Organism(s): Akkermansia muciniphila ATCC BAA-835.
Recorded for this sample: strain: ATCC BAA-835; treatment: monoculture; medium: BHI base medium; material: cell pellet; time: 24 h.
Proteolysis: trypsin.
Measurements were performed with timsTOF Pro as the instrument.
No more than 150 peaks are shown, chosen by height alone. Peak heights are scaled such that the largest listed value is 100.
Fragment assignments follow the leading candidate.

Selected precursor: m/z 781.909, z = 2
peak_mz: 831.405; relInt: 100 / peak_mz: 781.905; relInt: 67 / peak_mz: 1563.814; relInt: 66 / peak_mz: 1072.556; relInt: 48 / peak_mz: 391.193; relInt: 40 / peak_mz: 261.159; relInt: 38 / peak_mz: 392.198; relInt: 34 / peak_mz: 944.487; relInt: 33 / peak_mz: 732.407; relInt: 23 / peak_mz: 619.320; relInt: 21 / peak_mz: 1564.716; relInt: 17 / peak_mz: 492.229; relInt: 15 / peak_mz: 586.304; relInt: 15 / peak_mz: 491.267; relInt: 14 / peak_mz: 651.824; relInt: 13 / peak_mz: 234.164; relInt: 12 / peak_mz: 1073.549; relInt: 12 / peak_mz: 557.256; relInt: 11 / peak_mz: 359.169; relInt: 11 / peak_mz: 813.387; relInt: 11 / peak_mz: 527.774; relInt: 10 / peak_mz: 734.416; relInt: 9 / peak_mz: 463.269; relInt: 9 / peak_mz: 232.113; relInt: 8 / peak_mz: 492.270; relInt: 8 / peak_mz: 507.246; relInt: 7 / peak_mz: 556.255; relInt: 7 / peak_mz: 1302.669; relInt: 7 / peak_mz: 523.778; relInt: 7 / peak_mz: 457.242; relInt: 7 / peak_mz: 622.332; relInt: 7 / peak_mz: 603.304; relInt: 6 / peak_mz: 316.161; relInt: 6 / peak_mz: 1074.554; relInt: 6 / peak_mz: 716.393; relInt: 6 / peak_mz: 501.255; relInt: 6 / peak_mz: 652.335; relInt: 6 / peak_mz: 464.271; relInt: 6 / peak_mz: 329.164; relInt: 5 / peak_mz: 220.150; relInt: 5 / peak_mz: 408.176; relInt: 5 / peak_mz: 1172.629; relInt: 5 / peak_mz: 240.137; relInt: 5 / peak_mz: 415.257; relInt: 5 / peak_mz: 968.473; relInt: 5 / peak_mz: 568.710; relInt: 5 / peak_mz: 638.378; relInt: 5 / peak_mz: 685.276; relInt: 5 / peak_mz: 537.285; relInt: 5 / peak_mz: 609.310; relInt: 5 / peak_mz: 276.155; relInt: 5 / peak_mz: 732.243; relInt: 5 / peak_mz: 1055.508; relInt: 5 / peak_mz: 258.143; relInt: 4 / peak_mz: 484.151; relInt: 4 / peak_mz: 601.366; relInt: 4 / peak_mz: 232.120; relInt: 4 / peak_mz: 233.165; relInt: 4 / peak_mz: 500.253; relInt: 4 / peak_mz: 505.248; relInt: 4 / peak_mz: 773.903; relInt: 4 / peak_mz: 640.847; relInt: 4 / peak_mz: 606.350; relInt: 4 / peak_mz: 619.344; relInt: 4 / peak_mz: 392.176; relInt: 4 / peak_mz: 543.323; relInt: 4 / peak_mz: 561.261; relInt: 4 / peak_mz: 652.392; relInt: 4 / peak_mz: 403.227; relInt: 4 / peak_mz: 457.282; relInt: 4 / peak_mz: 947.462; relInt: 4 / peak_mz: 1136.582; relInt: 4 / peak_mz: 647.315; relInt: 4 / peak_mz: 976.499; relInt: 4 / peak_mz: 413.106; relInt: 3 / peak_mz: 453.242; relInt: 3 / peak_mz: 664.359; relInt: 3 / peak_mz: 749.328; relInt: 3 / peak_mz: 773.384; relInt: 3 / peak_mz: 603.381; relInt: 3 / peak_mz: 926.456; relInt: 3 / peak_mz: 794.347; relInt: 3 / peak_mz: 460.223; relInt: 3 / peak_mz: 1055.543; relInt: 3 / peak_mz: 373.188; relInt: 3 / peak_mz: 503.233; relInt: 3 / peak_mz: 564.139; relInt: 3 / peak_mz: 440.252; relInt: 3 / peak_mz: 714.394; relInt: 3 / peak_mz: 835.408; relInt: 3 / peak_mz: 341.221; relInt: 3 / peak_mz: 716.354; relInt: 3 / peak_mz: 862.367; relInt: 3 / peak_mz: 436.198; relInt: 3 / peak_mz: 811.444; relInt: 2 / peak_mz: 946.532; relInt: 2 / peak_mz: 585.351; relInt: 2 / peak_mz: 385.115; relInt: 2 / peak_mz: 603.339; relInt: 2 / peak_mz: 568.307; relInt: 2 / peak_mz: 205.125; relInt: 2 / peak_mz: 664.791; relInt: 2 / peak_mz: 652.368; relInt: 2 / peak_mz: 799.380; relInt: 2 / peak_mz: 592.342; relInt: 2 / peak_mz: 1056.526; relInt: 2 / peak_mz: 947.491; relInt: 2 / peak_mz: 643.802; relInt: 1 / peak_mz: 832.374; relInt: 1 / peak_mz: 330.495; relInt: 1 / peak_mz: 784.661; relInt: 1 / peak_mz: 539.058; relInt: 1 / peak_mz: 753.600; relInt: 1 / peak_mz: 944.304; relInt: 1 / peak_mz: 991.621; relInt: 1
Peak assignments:
276.16,y(2) +EK
492.23,y(4) +TD
831.41,y(7) +PEL
944.49,y(8) +L
1072.56,y(9) +Q
586.30,y(10)(2+) +V
1302.67,y(11) +M
651.82,y(11)(2+)
261.16,b(2) +FI
491.27,b(4) +MV
619.32,b(5) +Q
732.41,b(6) +L
1172.63,b(10)
258.14,y(2)-H2O
716.35,y(6)-H2O
359.17,y(6)-NH3(2+)
813.39,y(7)-H2O
1055.51,y(9)-NH3
527.77,y(9)-H2O(2+)
714.39,b(6)-H2O
811.44,b(7)-H2O
233.17,a(2)
463.27,a(4)
773.38,precursor-NH3(2+)
781.91,precursor(2+)
556.26,int. PELTD
464.27,a(4) iso1
492.27,b(4) iso1
Peptide call: FIMVQLPELTDEK
Assignment confidence: high, 99%
Modified residues: none
Chemical formula: C71H115N15O22S
Calculated mass: 1561.8062 Da
Matched intensity: 50%
Protein match: site-specific DNA-methyltransferase (adenine-specific) (Amuc_1521, B2ULF5)
Position in protein: 448-460
Species: Akkermansia muciniphila
Order taken from the database: F1-I2, P7-L9, E12-K13